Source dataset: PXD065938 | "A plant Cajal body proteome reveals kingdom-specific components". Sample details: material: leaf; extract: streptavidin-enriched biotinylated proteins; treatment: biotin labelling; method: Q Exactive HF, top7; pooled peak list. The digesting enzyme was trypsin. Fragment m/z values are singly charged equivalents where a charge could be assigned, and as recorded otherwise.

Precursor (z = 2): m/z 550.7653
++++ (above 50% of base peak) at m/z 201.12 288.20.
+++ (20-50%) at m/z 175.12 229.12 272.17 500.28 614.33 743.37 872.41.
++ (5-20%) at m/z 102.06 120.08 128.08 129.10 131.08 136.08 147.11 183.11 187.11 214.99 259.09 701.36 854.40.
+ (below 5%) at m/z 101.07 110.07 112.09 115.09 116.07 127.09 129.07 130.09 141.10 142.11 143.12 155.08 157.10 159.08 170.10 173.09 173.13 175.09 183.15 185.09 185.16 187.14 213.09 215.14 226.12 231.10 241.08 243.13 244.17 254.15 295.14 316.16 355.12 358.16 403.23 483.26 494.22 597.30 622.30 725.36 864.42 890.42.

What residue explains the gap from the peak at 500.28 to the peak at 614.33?
Spacing 114.05 -> asparagine (N), residue mass 114.04.

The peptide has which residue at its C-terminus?
Arginine [R].

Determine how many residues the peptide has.
9 amino acid residues.

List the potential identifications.
DLEENPDLR
Conf.: high
Other contenders: none

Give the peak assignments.
102.06 imm. E
112.09 imm. R-NH3
175.12 y1
185.09 internal PD-CO
201.12 a2
213.09 internal PD
215.14 internal LE-CO
229.12 b2
231.10 internal EE-CO
241.08 internal EE-H2O
243.13 internal LE
259.09 internal EE
288.20 y2
358.16 b3
403.23 y3
483.26 y4-NH3
500.28 y4
597.30 y5-NH3
614.33 y5
725.36 y6-H2O
743.37 y6
854.40 y7-H2O
872.41 y7

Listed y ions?
y1, y2, y3, y4, y5, y6 and y7.

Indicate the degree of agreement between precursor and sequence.
The computed m/z is 550.7646; the error is therefore +1.3 ppm.

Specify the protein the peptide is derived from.
60S ribosomal export protein NMD3 (LOC104228568, A0A1U7WXD9, Nicotiana sylvestris), residues 452 to 460 (other genes whose proteins hold it: 2).

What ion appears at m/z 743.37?
Peak at m/z 743.37, assigned y6: the last 6 residues (ENPDLR), charge 1+.